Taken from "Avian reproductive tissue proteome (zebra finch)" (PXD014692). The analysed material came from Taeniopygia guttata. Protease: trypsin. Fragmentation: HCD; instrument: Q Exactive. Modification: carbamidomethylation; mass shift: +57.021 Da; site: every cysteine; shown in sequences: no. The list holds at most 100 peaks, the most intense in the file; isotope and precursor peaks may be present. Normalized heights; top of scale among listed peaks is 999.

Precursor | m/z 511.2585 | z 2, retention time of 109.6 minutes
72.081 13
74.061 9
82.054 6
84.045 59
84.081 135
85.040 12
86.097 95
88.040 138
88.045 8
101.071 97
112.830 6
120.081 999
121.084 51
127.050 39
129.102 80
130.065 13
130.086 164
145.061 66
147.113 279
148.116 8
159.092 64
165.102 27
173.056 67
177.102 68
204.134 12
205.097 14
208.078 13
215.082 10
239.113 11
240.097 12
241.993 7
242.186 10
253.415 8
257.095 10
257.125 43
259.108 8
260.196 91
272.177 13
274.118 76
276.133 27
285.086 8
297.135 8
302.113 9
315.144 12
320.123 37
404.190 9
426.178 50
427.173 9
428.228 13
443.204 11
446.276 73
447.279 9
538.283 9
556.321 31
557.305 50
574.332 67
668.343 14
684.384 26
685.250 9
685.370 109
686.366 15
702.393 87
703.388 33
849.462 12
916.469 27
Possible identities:
  DGFQQWLK 0.99
Modified residues: none
Elemental formula: C48H68N12O13
Error: -0.4 ppm
Intensity explained: 86%
Backbone bonds with an ion: 6 of 7
Protein: Transgelin (LOC100229272, A0A674H2J6)
Protein positions: 137-144
Neutral mass: 1020.502 Da
Matched peaks:
- imm(Q-NH3), 84.045
- imm(K-NH3), 84.081
- imm(L/I), 86.097
- a1+, 88.040
- imm(Q), 101.071
- imm(F), 120.081
- imm(F) 13C, 121.084
- y1-H2O+, 129.102
- y1-NH3+, 130.086
- a2+, 145.061
- y1+, 147.113
- y1+ 13C, 148.116
- imm(W), 159.092
- b2+, 173.056
- int. GF-CO, 177.102
- int. GF, 205.097
- y2-H2O+, 242.186
- int. QQ, 257.125
- y2+, 260.196
- int. FQ, 276.133
- b3-H2O+, 302.113
- int. QW, 315.144
- b3+, 320.123
- int. FQQ, 404.190
- int. QWL, 428.228
- int. QQW, 443.204
- y3+, 446.276
- y3+ 13C, 447.279
- y4-H2O+, 556.321
- y4-NH3+, 557.305
- y4+, 574.332
- y5-NH3+, 685.370
- y5+, 702.393
- y6+, 849.462